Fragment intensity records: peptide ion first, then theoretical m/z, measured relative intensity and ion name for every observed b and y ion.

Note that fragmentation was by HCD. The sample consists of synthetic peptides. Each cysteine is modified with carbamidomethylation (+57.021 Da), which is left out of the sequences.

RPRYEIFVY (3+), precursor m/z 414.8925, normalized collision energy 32
* peak 182.081 87 "y1"
* peak 205.635 3 "b3++"
* peak 281.150 2 "y2"
* peak 351.688 84 "b5++"
* peak 408.230 54 "b6++"
* peak 481.764 100 "b7++"
* peak 531.298 12 "b8++"
* peak 702.368 4 "b5"
* peak 815.452 14 "b6"
* peak 962.521 17 "b7"

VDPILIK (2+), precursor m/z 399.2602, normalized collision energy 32
* peak 147.113 42 "y1"
* peak 215.103 53 "b2"
* peak 260.197 40 "y2"
* peak 292.213 57 "y5++"
* peak 312.155 2 "b3"
* peak 373.281 60 "y3"
* peak 486.365 27 "y4"
* peak 583.418 100 "y5"
* peak 698.445 14 "y6"

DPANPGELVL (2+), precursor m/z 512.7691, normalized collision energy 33
* peak 132.102 100 "y1"
* peak 213.087 6 "b2"
* peak 231.170 22 "y2"
* peak 284.124 24 "b3"
* peak 398.167 37 "b4"
* peak 495.220 3 "b5"
* peak 552.241 7 "b6"
* peak 627.371 2 "y6"
* peak 681.284 62 "b7"
* peak 794.368 72 "b8"
* peak 893.436 9 "b9"

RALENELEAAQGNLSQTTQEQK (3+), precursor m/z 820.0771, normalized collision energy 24
* peak 147.113 15 "y1"
* peak 228.146 1 "b2"
* peak 275.171 13 "y2"
* peak 341.230 3 "b3"
* peak 357.182 5 "b6++"
* peak 404.214 20 "y3"
* peak 413.725 11 "b7++"
* peak 431.717 3 "y7++"
* peak 470.272 6 "b4"
* peak 475.233 4 "y8++"
* peak 478.246 50 "b8++"
* peak 513.764 64 "b9++"
* peak 531.775 4 "y9++"
* peak 532.273 20 "y4"
* peak 549.283 31 "b10++"
* peak 584.315 4 "b5"
* peak 588.796 3 "y10++"
* peak 613.312 10 "b11++"
* peak 617.307 8 "y11++"
* peak 633.320 27 "y5"
* peak 641.823 28 "b12++"
* peak 681.336 13 "y12++"
* peak 698.844 20 "b13++"
* peak 713.358 27 "b6"
* peak 716.855 6 "y13++"
* peak 734.368 40 "y6"
* peak 752.374 3 "y14++"
* peak 755.386 91 "b14++"
* peak 798.902 6 "b15++"
* peak 816.895 1 "y15++"
* peak 826.442 28 "b7"
* peak 862.427 27 "y7"
* peak 862.932 3 "b16++"
* peak 873.437 1 "y16++"
* peak 913.456 8 "b17++"
* peak 937.958 1 "y17++"
* peak 949.458 100 "y8"
* peak 955.484 48 "b8"
* peak 963.979 2 "b18++"
* peak 1026.521 39 "b9"
* peak 1028.009 1 "b19++"
* peak 1062.543 17 "y9"
* peak 1092.530 4 "b20++"
* peak 1097.559 39 "b10"
* peak 1156.559 3 "b21++"
* peak 1176.585 12 "y10"
* peak 1225.617 21 "b11"
* peak 1233.607 39 "y11"
* peak 1282.639 7 "b12"
* peak 1361.666 12 "y12"
* peak 1396.682 8 "b13"
* peak 1432.703 4 "y13"
* peak 1503.740 2 "y14"
* peak 1509.766 4 "b14"
* peak 1596.798 2 "b15"
* peak 1724.856 1 "b16"
* peak 1825.904 1 "b17"

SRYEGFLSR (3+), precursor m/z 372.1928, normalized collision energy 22
* peak 131.579 1 "y2++"
* peak 175.119 6 "y1"
* peak 188.121 12 "y3++"
* peak 244.140 7 "b2"
* peak 261.655 8 "y4++"
* peak 262.151 60 "y2"
* peak 268.627 3 "b4++"
* peak 290.166 1 "y5++"
* peak 297.138 3 "b5++"
* peak 370.672 3 "b6++"
* peak 375.235 100 "y3"
* peak 407.204 6 "b3"
* peak 427.214 1 "b7++"
* peak 436.219 1 "y7++"
* peak 514.270 1 "y8++"
* peak 522.303 13 "y4"
* peak 536.246 11 "b4"
* peak 579.325 14 "y5"
* peak 593.268 51 "b5"
* peak 708.367 1 "y6"
* peak 740.336 29 "b6"
* peak 853.420 1 "b7"

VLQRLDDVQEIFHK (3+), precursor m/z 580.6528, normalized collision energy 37
* peak 147.113 30 "y1"
* peak 213.160 12 "b2"
* peak 249.163 10 "b4++"
* peak 284.172 34 "y2"
* peak 401.216 4 "y6++"
* peak 420.732 5 "b7++"
* peak 431.240 22 "y3"
* peak 497.319 4 "b4"
* peak 544.324 11 "y4"
* peak 655.359 9 "b11++"
* peak 673.367 16 "y5"
* peak 700.370 5 "y11++"
* peak 725.430 11 "b6"
* peak 764.399 8 "y12++"
* peak 801.425 5 "y6"
* peak 820.941 8 "y13++"
* peak 840.457 100 "b7"
* peak 900.494 4 "y7"
* peak 939.526 11 "b8"

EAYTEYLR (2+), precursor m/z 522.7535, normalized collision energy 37
* peak 175.119 42 "y1"
* peak 201.087 16 "b2"
* peak 288.203 16 "y2"
* peak 451.266 67 "y3"
* peak 580.309 64 "y4"
* peak 681.357 100 "y5"
* peak 844.420 43 "y6"
* peak 915.457 7 "y7"

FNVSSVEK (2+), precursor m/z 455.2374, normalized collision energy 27
* peak 147.113 11 "y1"
* peak 262.119 90 "b2"
* peak 276.155 15 "y2"
* peak 324.682 1 "y6++"
* peak 361.187 6 "b3"
* peak 375.224 7 "y3"
* peak 381.703 1 "y7++"
* peak 448.219 1 "b4"
* peak 462.256 31 "y4"
* peak 549.288 86 "y5"
* peak 648.356 100 "y6"
* peak 762.399 54 "y7"

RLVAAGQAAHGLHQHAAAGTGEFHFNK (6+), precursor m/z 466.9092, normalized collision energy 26
* peak 131.081 2 "y2++"
* peak 147.113 23 "y1"
* peak 220.653 3 "b4++"
* peak 256.171 5 "b5++"
* peak 261.156 9 "y2"
* peak 270.192 41 "b2"
* peak 273.145 6 "y4++"
* peak 346.679 18 "y5++"
* peak 369.261 83 "b3"
* peak 408.224 14 "y3"
* peak 439.711 17 "y7++"
* peak 440.298 100 "b4"
* peak 462.890 7 "y13+++"
* peak 511.335 17 "b5"
* peak 518.746 7 "y9++"
* peak 540.294 5 "b16+++"
* peak 545.283 13 "y4"
* peak 551.262 9 "y15+++"
* peak 554.265 20 "y10++"
* peak 568.357 7 "b6"
* peak 588.957 7 "y16+++"
* peak 589.783 15 "y11++"
* peak 607.964 5 "y17+++"
* peak 625.302 8 "y12++"
* peak 653.650 10 "y18+++"
* peak 677.330 6 "y19+++"
* peak 692.352 8 "y5"
* peak 701.009 14 "y20+++"

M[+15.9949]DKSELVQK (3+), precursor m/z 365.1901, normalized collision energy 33
* peak 147.113 91 "y1"
* peak 187.624 7 "y3++"
* peak 263.070 11 "b2"
* peak 275.171 63 "y2"
* peak 374.240 100 "y3"
* peak 391.165 9 "b3"
* peak 478.197 11 "b4"
* peak 487.324 39 "y4"
* peak 607.239 19 "b5"
* peak 703.398 23 "y6"
* peak 720.323 8 "b6"

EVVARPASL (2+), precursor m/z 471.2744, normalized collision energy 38
* peak 132.102 17 "y1"
* peak 219.134 13 "y2"
* peak 229.118 13 "b2"
* peak 290.171 1 "y3"
* peak 328.187 1 "b3"
* peak 387.224 20 "y4"
* peak 543.325 18 "y5"
* peak 555.325 3 "b5"
* peak 614.362 83 "y6"
* peak 713.430 100 "y7"
* peak 723.415 2 "b7"
* peak 810.447 1 "b8"
* peak 812.499 4 "y8"

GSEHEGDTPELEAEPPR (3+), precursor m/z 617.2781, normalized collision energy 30
* peak 175.119 12 "y1"
* peak 185.116 7 "y3++"
* peak 272.172 9 "y2"
* peak 369.224 100 "y3"
* peak 406.219 6 "y7++"
* peak 407.154 4 "b8++"
* peak 411.162 5 "b4"
* peak 455.680 11 "b9++"
* peak 498.267 33 "y4"
* peak 519.267 15 "y9++"
* peak 520.202 16 "b10++"
* peak 540.205 7 "b5"
* peak 569.304 76 "y5"
* peak 576.744 9 "b11++"
* peak 641.265 8 "b12++"
* peak 698.347 64 "y6"
* peak 712.253 12 "b7"
* peak 811.431 29 "y7"
* peak 813.301 39 "b8"
* peak 940.473 7 "y8"
* peak 1039.396 40 "b10"
* peak 1152.480 7 "b11"